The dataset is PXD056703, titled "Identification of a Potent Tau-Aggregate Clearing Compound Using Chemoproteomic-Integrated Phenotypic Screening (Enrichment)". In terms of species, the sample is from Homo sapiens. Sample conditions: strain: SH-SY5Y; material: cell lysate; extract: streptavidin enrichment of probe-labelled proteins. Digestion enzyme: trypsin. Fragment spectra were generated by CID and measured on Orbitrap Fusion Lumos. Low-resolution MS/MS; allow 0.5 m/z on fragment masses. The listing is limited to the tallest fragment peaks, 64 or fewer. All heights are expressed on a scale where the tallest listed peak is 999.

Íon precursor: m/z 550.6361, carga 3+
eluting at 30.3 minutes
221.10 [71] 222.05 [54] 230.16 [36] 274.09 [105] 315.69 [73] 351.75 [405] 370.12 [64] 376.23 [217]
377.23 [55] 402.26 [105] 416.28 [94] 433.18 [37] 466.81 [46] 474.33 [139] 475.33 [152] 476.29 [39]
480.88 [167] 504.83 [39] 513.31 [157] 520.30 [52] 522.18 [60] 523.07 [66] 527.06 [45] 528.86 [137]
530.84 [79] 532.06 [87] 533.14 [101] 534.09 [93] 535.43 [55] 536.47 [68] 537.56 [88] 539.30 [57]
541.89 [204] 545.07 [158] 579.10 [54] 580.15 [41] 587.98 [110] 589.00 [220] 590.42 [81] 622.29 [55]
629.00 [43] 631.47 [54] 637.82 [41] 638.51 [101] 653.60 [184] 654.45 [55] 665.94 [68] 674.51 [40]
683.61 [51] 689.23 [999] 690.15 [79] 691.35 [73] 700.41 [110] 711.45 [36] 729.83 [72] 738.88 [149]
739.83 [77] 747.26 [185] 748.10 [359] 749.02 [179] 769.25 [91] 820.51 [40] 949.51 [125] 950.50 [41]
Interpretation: IC(+57.02)AENDK(+229.16)DVK(+229.16)
Certainty: 0.99
Modifications: carbamidomethylation on C2, a TMT 6/10/11-plex tag on K7 and a TMT 6/10/11-plex tag on K10 | Formula: C64[13C]8H122N16[15N]2O23S | Precursor mass error: +0.3 ppm | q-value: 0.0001 | Observed mass: 1648.886 Da
Identified fragments: 274.09 b2, 351.75 b6++, 376.23 y1, 377.23 y1 13C, 474.33 y4++ or b4, 475.33 y2, 476.29 y2 13C, 513.31 y9+++, 530.84 b7++, 532.06 y5++, 589.00 y6++, 590.42 y3, 637.82 b9++, 653.60 y7++, 689.23 y8++, 769.25 y9++